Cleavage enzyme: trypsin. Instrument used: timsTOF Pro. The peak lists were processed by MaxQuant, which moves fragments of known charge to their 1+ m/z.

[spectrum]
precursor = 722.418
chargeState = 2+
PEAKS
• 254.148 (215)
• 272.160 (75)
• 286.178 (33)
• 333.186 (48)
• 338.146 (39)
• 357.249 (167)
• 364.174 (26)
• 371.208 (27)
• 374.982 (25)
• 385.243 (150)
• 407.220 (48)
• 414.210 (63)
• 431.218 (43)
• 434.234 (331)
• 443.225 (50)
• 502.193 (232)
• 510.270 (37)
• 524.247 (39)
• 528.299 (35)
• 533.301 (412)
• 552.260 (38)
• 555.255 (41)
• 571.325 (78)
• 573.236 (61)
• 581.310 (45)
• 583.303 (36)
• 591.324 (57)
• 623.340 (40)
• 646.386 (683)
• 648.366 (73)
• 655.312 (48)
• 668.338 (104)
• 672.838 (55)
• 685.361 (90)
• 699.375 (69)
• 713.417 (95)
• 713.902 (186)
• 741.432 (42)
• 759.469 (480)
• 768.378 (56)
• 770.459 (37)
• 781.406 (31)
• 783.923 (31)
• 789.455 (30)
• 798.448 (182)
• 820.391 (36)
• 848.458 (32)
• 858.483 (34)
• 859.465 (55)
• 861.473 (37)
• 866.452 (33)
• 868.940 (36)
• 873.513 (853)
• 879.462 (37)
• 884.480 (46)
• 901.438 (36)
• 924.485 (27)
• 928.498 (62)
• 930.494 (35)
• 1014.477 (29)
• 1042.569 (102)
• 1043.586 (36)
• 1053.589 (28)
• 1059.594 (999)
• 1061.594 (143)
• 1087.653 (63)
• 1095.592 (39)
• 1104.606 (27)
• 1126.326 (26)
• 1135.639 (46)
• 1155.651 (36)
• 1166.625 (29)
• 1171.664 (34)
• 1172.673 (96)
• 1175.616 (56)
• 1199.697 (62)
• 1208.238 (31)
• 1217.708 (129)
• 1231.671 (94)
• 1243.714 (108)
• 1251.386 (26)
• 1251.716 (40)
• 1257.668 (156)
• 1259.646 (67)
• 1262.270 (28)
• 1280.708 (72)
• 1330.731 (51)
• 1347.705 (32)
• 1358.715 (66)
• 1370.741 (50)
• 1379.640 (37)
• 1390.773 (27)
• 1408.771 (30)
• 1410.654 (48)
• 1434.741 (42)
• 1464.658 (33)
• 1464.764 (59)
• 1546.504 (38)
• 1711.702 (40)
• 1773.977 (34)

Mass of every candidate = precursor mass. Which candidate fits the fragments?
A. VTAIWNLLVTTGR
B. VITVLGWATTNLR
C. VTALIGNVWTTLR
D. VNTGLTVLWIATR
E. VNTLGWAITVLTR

VTAIWNLLVTTGR, listed as A.

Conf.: 99%
Fragment assignments: 254.148 [b3-H2O]; 272.160 [b3]; 333.186 [y3]; 357.249 [a4]; 371.208 [internal AIW]; 385.243 [b4]; 414.210 [internal IWN]; 434.234 [y4]; 533.301 [y5]; 571.325 [b5]; 646.386 [y6]; 668.338 [b6-NH3]; 685.361 [b6]; 713.417 [precursor-H2O++]; 713.902 [precursor-NH3++]; 759.469 [y7]; 770.459 [a7]; 798.448 [b7]; 873.513 [y8]; 1042.569 [y9-NH3]; 1059.594 [y9]; 1155.651 [y10-NH3]; 1172.673 [y10]; 1243.714 [y11]; 1251.716 [b12-H2O]